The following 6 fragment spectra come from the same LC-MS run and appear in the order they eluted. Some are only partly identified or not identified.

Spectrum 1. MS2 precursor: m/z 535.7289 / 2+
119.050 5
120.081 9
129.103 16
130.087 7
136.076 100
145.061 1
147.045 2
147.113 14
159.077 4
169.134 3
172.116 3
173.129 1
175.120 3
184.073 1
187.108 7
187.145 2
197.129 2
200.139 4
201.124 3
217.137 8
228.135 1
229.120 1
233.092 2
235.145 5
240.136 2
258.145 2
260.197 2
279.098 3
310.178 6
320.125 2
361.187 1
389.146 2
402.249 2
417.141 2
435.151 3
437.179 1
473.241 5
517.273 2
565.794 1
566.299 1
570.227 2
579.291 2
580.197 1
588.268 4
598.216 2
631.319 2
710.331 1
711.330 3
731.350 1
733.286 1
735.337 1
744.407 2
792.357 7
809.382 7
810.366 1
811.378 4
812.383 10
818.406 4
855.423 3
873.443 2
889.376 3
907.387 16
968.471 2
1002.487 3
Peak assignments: 147.113 = y1 +K; 792.357 = y6; 907.387 = y7 +D; 279.098 = b2 +YD; 129.103 = y1-H2O; 130.087 = y1-NH3; 889.376 = y7-H2O; 201.124 = int. DL-CO; 229.120 = int. DL; 389.146 = int. DLC[Carbamidomethyl]; 136.076 = imm. Y
ID: YDLC[Carbamidomethyl]EENK (0.80)
Another precursor seems to contribute: MIVEKEELNDLNR (3+), giving 175.120 = y1; 402.249 = y3; 473.241 = b4; 517.273 = y4; 631.319 = y5; 873.443 = y7; 1002.487 = y8

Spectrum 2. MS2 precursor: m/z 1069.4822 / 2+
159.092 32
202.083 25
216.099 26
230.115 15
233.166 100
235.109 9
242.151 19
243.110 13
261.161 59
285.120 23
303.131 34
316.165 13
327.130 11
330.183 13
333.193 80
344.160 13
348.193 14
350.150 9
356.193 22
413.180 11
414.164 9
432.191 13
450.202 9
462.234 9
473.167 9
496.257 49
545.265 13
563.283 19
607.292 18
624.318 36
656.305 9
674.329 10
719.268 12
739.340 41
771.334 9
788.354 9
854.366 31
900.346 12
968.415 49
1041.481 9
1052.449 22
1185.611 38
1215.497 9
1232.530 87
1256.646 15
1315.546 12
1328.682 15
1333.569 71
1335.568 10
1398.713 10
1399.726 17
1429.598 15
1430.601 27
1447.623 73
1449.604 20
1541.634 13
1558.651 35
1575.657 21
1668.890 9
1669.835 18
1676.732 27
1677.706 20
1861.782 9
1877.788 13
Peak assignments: 333.193 = y2 +WK; 496.257 = y3 +Y; 624.318 = y4 +Q; 739.340 = y5 +D; 854.366 = y6 +D; 968.415 = y7 +N; 1232.530 = y9 +YT; 1333.569 = y10 +T; 1447.623 = y11 +N; 1575.657 = y12 +Q; 788.354 = y12^2; 1676.732 = y13 +T; 1877.788 = y15 +SN; 261.161 = b2 +LF; 348.193 = b3 +S; 462.234 = b4 +N; 563.283 = b5 +T; 316.165 = y2-NH3; 607.292 = y4-NH3; 1215.497 = y9-NH3; 1315.546 = y10-H2O; 1429.598 = y11-H2O; 1430.601 = y11-NH3; 1558.651 = y12-NH3; 330.183 = b3-H2O; 545.265 = b5-H2O; 1052.449 = b9-NH3; 233.166 = a2; 202.083 = int. SN; 216.099 = int. NT; 230.115 = int. TQ; 235.109 = int. FS; 243.110 = int. QN; 285.120 = int. SNT-H2O; 303.131 = int. SNT; 344.160 = int. NTQ; 350.150 = int. YW; 450.202 = int. FSNT; 473.167 = int. NDDQ; 159.092 = imm. W
ID: LFSNTQNTYTNDDQYWK (0.99)
PTMs: none

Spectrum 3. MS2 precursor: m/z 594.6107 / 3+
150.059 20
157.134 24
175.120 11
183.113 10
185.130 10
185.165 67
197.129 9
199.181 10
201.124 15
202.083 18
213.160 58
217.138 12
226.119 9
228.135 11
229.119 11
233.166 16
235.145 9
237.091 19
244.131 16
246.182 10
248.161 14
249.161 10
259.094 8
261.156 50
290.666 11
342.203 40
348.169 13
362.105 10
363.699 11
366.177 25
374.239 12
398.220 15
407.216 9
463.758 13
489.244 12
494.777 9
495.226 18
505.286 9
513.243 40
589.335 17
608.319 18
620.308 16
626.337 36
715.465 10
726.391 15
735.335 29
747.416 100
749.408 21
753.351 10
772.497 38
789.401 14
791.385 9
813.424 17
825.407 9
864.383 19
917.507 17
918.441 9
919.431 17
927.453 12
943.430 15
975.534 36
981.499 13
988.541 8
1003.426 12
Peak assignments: 261.156 = y2 +NK; 374.239 = y3 +I; 505.286 = y4 +M; 620.308 = y5 +D; 735.335 = y6 +D; 864.383 = y7 +E; 229.119 = b2 +EV; 366.177 = b3 +H; 513.243 = b4 +F; 626.337 = b5 +I; 789.401 = b6 +Y; 918.441 = b7 +E; 244.131 = y2-NH3; 348.169 = b3-H2O; 495.226 = b4-H2O; 608.319 = b5-H2O; 201.124 = a2; 362.105 = int. DDM; 398.220 = int. HFI
ID: EVHFIYEEDDMINK (0.99)
PTMs: none

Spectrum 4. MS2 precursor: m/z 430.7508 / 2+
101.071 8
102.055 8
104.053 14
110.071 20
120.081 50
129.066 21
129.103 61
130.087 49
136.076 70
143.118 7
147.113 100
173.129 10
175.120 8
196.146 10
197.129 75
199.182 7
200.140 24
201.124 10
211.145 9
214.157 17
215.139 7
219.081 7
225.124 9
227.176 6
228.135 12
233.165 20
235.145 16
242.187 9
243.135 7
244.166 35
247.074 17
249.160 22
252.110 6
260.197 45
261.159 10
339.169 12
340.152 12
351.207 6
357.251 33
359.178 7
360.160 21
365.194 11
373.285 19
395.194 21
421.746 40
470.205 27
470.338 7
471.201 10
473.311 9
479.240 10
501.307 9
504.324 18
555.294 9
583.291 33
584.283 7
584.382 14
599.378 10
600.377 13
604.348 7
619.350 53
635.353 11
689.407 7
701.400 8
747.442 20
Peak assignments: 147.113 = y1 +K; 260.197 = y2 +L; 373.285 = y3 +L; 504.324 = y4 +M; 619.350 = y5 +D; 129.103 = y1-H2O; 130.087 = y1-NH3; 242.187 = y2-H2O; 225.124 = b2-NH3; 339.169 = b3-H2O; 340.152 = b3-NH3; 470.205 = b4-H2O; 583.291 = b5-H2O; 584.283 = b5-NH3; 101.071 = a1; 214.157 = a2; 421.746 = precursor-H2O^2; 360.160 = int. IDM; 104.053 = imm. M
ID: QIDMLLK (0.99)
PTMs: none
Another precursor seems to contribute: NLHNLPMLNVK (3+), giving 228.135 = b2; 365.194 = b3; 473.311 = y4; 479.240 = b4; 604.348 = y5; 701.400 = y6

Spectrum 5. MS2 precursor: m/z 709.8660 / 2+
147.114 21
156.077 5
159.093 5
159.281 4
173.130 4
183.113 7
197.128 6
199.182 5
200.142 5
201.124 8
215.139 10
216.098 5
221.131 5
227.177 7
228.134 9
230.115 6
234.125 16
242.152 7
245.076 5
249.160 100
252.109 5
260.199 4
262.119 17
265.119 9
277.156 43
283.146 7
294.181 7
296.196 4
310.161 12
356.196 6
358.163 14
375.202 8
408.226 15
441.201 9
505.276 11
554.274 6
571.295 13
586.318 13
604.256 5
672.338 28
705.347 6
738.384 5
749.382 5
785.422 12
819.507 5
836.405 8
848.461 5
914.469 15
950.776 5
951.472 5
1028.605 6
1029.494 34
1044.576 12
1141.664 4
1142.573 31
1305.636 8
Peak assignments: 147.114 = y1 +K; 294.181 = y2 +F; 408.226 = y3 +N; 571.295 = y4 +Y; 672.338 = y5 +T; 785.422 = y6 +I; 914.469 = y7 +E; 1029.494 = y8 +D; 1142.573 = y9 +I; 1305.636 = y10 +Y; 277.156 = b2 +IY; 249.160 = a2; 197.128 = int. IT-H2O; 215.139 = int. IT; 234.125 = int. NF-CO; 245.076 = int. DE; 262.119 = int. NF; 265.119 = int. TY; 358.163 = int. IDE
ID: IYIDEITYNFK (0.99)
PTMs: none

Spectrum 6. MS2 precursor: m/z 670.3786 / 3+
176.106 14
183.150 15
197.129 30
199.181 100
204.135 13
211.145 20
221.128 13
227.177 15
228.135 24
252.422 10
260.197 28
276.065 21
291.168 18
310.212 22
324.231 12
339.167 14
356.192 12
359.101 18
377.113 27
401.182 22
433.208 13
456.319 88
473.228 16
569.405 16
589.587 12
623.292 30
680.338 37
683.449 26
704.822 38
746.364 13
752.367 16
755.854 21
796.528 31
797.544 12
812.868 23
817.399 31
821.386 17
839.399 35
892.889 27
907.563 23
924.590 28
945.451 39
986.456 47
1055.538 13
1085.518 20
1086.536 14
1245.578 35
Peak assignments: 260.197 = y2 +LK; 456.319 = y4 +PV; 569.405 = y5 +I; 683.449 = y6 +N; 796.528 = y7 +L; 924.590 = y8 +Q; 752.367 = b6; 839.399 = b7 +S; 986.456 = b8 +F; 1085.518 = b9 +V; 907.563 = y8-NH3; 211.145 = b2-NH3; 821.386 = b7-H2O; 310.212 = int. IPV; 356.192 = int. QLN
ID: KVDFFDSFVQLNIPVLK (0.99)
PTMs: none
Another precursor seems to contribute: IIC[Carbamidomethyl]DTYGGWGAHGGGAFSGK (3+), giving 204.135 = y2; 227.177 = b2; 291.168 = y3; 680.338 = y8; 817.399 = y9; 945.451 = y11; 1245.578 = y14

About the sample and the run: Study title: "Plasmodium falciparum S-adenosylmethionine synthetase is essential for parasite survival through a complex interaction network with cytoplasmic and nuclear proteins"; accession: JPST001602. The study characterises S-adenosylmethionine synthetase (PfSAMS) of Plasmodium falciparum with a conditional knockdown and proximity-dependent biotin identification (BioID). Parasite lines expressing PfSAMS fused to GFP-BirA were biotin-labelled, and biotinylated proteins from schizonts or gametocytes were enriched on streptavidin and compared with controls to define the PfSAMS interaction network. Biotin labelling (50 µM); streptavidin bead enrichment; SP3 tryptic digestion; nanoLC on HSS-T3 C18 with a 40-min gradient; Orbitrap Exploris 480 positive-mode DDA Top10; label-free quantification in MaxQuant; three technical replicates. Experimental condition: organism: Plasmodium falciparum; strain: NF54; extract: streptavidin pull-down of biotinylated proteins; method: nanoLC-MS/MS Orbitrap Exploris 480 DDA positive mode. Protease for the digest: trypsin. Acquired with HCD fragmentation.